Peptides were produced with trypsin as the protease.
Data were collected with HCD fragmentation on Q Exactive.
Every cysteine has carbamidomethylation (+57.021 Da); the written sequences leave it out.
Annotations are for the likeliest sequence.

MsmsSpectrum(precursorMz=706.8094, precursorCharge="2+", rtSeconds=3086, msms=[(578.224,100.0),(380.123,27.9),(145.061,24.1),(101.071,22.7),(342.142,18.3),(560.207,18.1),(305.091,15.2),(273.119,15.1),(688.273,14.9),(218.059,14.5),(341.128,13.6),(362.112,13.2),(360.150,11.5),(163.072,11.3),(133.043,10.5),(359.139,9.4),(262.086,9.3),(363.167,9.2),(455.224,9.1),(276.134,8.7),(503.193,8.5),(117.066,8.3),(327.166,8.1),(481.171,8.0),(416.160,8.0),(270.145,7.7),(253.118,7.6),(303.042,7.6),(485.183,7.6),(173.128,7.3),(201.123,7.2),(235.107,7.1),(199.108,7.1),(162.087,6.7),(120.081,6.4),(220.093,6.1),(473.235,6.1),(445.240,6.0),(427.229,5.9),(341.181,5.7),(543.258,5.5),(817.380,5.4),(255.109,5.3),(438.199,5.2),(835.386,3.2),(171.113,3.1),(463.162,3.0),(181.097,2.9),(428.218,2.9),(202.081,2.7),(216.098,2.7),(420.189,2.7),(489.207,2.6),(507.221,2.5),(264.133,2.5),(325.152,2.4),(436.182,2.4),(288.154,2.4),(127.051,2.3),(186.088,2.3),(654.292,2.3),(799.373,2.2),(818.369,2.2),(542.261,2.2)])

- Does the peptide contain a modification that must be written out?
  No, none.

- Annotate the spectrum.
  y2 at 163.072 | y3 at 220.093 | y4 at 380.123 | y5 at 481.171 | y6 at 578.224 | b2 at 145.061 | b3 at 273.119 | b4 at 360.150 | b5 at 473.235 | y3-H2O at 202.081 | y4-H2O at 362.112 | y5-H2O at 463.162 | y7-H2O at 688.273 | b2-H2O at 127.051 | b3-H2O at 255.109 | b4-H2O at 342.142 | b5-H2O at 455.224 | b6-H2O at 542.261 | b8-H2O at 817.380 | b8-NH3 at 818.369 | a2 at 117.066 | a5 at 445.240 | int. PT-CO at 171.113 | int. SL-CO at 173.128 | int. PT-H2O at 181.097 | int. GQ at 186.088 | int. PT at 199.108 | int. SL at 201.123 | int. QS at 216.098 | int. CG at 218.059 | int. SF at 235.107 | int. TC at 262.086 | int. SLS-H2O at 270.145 | int. FQ at 276.134 | int. SLS at 288.154 | int. CGS at 305.091 | int. QPT at 327.166 | int. PTC-H2O at 341.128 | int. PTC at 359.139 | int. SFQ at 363.167 | int. PTCG at 416.160 | int. PTCGS at 503.193 | Imm-Q at 101.071 | Imm-F at 120.081 | Imm-C(cam) at 133.043

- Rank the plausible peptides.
  SGQSLSFQPTCGSG
Probability correct: 0.99

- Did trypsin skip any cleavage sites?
  No missed cleavages.

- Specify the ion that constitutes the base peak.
  That's y6 at m/z 578.224, in other words the last 6 residues (PTCGSG), charge 1+.